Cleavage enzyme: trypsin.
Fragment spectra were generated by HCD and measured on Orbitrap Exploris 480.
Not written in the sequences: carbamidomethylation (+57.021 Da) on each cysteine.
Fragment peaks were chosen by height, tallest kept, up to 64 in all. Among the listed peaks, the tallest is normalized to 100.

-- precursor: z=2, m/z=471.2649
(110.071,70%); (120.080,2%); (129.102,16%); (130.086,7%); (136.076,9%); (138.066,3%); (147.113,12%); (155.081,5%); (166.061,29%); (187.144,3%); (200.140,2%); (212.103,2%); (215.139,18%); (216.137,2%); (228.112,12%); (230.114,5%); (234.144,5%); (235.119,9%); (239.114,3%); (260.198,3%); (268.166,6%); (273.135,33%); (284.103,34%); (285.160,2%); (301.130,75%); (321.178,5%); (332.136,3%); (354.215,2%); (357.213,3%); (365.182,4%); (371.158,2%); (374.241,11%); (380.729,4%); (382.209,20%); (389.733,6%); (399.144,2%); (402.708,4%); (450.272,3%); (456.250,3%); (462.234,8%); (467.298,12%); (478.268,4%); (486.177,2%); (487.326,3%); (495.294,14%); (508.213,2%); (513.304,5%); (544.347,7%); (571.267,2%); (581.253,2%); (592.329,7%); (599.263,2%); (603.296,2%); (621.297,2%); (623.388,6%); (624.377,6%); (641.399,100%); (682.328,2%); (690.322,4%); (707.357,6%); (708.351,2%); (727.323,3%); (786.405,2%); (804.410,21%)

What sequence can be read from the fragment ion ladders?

Precursor neutral mass is 940.515 Da (m/z 471.2649, charge state 2+).

Reading the y ions from the C-terminus, with water plus a proton (19.018) as the start:
y1 147.113: +128.095 = K
y2 260.198: +113.085 = L/I
y3 374.241: +114.043 = N
y4 487.326: +113.085 = L/I
y5 544.347: +57.021 = G
y6 641.399: +97.052 = P
Subtract the last y ion from the whole peptide (MH+): 300.12 = a gap, perhaps H + Y, or N + W

Series: b; read from: N-terminus; start: a proton (1.007):
b2 301.130: +300.123 = a gap, perhaps H + Y, or N + W
b(n) 682.328: +381.198 = a gap of unknown composition
From the final b ion to the full peptide (MH+, water subtracted): 241.18 = a gap, perhaps K + L/I

Sequence with mass gaps: [300.123]PGLNLK. Any L could be I.

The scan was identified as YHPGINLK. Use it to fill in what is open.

The gap of 300.123 is YH, calculated 300.122.
The peptide's calculated mass is 940.513 Da.

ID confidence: 0.99
Peak annotations:
mz,ion
641.399,y6
301.130,b2
110.071,immonium H
273.135,a2
382.209,internal-PGIN
129.102,y1-H2O
495.294,internal-PGINL
147.113,y1
374.241,y3
136.076,immonium Y
235.119,internal-HP
130.086,y1-NH3
544.347,y5
389.733,y7++
624.377,y6-NH3
268.166,internal-PGI
155.081,internal-PG
487.326,y4
357.213,y3-NH3
260.198,y2
682.328,b6